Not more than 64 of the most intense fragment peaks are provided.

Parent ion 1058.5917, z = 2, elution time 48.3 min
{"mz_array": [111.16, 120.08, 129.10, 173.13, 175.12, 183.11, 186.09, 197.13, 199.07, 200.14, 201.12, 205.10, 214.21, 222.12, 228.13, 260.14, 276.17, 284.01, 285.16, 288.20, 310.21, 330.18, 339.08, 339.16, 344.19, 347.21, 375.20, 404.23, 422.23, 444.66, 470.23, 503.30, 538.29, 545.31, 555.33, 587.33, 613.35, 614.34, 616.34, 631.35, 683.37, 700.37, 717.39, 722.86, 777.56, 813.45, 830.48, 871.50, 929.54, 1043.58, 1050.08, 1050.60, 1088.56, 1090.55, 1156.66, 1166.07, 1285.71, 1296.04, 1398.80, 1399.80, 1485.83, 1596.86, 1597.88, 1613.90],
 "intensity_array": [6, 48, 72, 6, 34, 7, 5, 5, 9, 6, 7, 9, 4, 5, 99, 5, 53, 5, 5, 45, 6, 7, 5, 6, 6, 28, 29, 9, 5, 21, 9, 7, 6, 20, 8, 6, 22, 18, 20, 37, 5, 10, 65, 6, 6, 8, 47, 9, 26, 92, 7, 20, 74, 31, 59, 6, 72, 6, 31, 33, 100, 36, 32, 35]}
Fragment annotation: 120.08 -> imm(F), 173.13 -> int. SI-CO, 175.12 -> y1, 183.11 -> int. SI-H2O, 200.14 -> a3, 201.12 -> int. SI, 228.13 -> b3, 276.17 -> int. FK, 288.20 -> y2, 344.19 -> int. KQS, 347.21 -> a4, 375.20 -> b4, 503.30 -> b5, 545.31 -> y4, 613.35 -> b6-H2O, 616.34 -> y5, 631.35 -> b6, 700.37 -> b7-H2O, 717.39 -> y6, 813.45 -> b8-H2O, 830.48 -> y7, 871.50 -> y15++, 929.54 -> y8, 1043.58 -> y9, 1050.08 -> precursor-NH3++, 1156.66 -> y10, 1285.71 -> y11, 1398.80 -> y12, 1399.80 -> b13, 1485.83 -> y13, 1596.86 -> y14-NH3, 1613.90 -> y14
Plausible peptides:
1) GGLFKQSIEINVITAQELR (99%)
Modified residues: none; Theoretical neutral mass: 2115.1688 Da; Share of listed intensity explained: 73%; Protein's organism: Homo sapiens; Residues the ladder does not order: G1-L3, Q16-E17

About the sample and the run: Organism of origin: Homo sapiens. Peptides were produced with trypsin as the protease. Fragmented using HCD.